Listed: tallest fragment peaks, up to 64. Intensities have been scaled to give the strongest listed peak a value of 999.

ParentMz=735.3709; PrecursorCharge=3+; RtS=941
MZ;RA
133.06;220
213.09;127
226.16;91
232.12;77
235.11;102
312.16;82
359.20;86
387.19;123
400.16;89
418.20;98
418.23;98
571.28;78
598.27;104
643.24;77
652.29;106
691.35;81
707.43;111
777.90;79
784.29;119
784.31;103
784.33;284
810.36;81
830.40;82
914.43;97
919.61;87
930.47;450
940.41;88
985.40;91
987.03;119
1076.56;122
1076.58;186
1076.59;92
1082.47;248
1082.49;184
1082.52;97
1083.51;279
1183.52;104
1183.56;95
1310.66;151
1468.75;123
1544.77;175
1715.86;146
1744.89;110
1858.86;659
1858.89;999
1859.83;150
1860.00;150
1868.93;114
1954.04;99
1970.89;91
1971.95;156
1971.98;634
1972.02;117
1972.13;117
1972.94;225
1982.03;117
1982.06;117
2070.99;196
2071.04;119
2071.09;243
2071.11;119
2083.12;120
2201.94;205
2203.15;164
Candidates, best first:
#1 KPVQPSGPEGVPHYAEADIVN, probability 0.90
Calculated monoisotopic mass: 2203.0909 Da | Mass error: -0.0 ppm | Matched intensity: 19% | Backbone bonds with an ion: 9 of 20 | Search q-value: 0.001 | Observed mass: 2203.091 Da | Order taken from the database: K1-P2, Q4-V11, P12-H13, Y14-A15, E16-A17
Labelled peaks: {"y1": 133.06, "b2": 226.16, "b18^2": 930.47, "y18^2": 940.41, "b19^2": 987.03, "b11": 1076.58, "b13": 1310.66, "b15": 1544.77, "b17": 1744.89, "b18": 1859.83, "b19": 1972.94}

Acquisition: Taxon: Homo sapiens. Recorded for this sample: run type: fraction series; strain: IHW09023; material: HLA-homozygous B lymphoblastoid cells; medium: RPMI with 15% fetal bovine serum and sodium pyruvate; extract: HLA-DQ-bound peptides (SPVL3 antibody affinity eluate); fraction: RP-HPLC fraction 19. Which protease was used? None; the peptides were measured undigested. The instrument used was TripleTOF 5600.